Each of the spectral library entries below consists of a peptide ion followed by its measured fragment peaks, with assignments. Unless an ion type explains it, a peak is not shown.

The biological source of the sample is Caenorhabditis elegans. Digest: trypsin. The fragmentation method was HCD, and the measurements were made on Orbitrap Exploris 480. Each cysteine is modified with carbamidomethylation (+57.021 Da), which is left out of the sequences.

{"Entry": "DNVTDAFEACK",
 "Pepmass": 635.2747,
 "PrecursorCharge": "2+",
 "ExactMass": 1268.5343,
 "peaks": [[120.080, 0.06, "imm. F"], [129.102, 0.07, "y1-H2O"], [130.086, 0.05, "y1-NH3"], [147.112, 0.10, "y1"], [173.128, 0.07, "internal VT-CO"], [201.122, 0.06, "internal VT"], [202.082, 0.10, "a2"], [212.065, 0.10, "b2-H2O"], [213.050, 0.10, "b2-NH3"], [230.076, 1.00, "b2"], [277.118, 0.03, "internal FE"], [288.118, 0.02, "internal TDA"], [301.149, 0.04, "a3"], [307.142, 0.17, "y2"], [311.134, 0.02, "b3-H2O"], [312.117, 0.04, "b3-NH3"], [329.143, 0.10, "b3"], [348.155, 0.04, "internal AFE"], [378.178, 0.17, "y3"], [412.181, 0.02, "b4-H2O"], [413.166, 0.06, "b4-NH3"], [430.195, 0.03, "b4"], [435.185, 0.02, "internal TDAF"], [489.209, 0.03, "y4-H2O"], [507.219, 0.09, "y4"], [654.287, 0.12, "y5"], [725.322, 0.18, "y6"], [840.350, 0.29, "y7"], [941.398, 0.58, "y8"], [1040.460, 0.11, "y9"]]}
Posterior probability: 99%

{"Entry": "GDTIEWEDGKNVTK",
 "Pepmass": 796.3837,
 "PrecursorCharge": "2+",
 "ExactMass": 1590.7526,
 "peaks": [[129.102, 0.12, "y1-H2O"], [130.086, 0.12, "y1-NH3"], [147.112, 0.18, "y1"], [159.092, 0.04, "imm. W"], [173.055, 0.05, "b2"], [187.143, 0.20, "internal TI-CO"], [215.138, 0.12, "internal TI"], [230.149, 0.06, "y2-H2O"], [243.134, 0.05, "internal IE"], [246.108, 0.04, "a3"], [248.159, 0.34, "y2"], [256.090, 0.19, "b3-H2O"], [274.102, 0.86, "b3"], [288.133, 0.04, "internal EW-CO"], [302.099, 0.05, "internal EDG"], [316.126, 0.05, "internal EW"], [344.181, 0.04, "internal TIE"], [347.226, 0.05, "y3"], [359.189, 0.15, "a4"], [369.174, 0.30, "b4-H2O"], [387.185, 0.16, "b4"], [461.268, 0.14, "y4"], [488.234, 0.05, "a5"], [498.219, 0.15, "b5-H2O"], [516.224, 0.14, "b5"], [538.769, 0.07, "y9++"], [539.270, 0.09, "y9++ iso1"], [594.283, 0.13, "y10-H2O++"], [603.289, 0.16, "y10++"], [646.385, 0.33, "y6"], [659.835, 0.17, "y11++"], [674.308, 0.04, "a6"], [684.303, 0.05, "b6-H2O"], [702.302, 0.07, "b6"], [710.353, 0.18, "y12++"], [744.393, 0.04, "y7-NH3"], [761.410, 0.32, "y7"], [787.377, 0.13, "parent-H2O++"], [831.354, 0.05, "b7"], [872.445, 0.09, "y8-H2O"], [890.454, 0.47, "y8"], [1058.522, 0.04, "y9-H2O"], [1059.493, 0.07, "y9-NH3"], [1076.533, 1.00, "y9"], [1187.571, 0.17, "y10-H2O"], [1188.554, 0.12, "y10-NH3"], [1205.576, 0.85, "y10"], [1245.538, 0.06, "b11"], [1318.652, 0.06, "y11"], [1344.609, 0.12, "b12"], [1445.664, 0.04, "b13"]]}
Posterior probability: 99%